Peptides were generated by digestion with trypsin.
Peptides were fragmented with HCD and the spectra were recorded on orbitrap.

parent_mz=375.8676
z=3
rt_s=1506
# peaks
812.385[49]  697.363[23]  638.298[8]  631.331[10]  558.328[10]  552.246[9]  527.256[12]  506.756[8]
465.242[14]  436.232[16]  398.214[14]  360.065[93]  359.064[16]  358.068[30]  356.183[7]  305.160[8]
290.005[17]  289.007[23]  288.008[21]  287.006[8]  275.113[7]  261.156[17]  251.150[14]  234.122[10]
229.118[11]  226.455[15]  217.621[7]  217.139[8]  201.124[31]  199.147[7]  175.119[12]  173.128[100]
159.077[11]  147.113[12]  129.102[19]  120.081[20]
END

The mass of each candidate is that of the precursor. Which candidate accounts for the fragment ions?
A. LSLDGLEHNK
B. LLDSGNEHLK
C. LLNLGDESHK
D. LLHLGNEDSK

Candidate A.

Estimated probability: 99%
Explained peaks:
y1-H2O	129.102
y1	147.113
a2	173.128
b2	201.124
y2	261.156
y3	398.214
y9++	506.756
y4	527.256
y6	697.363
y7	812.385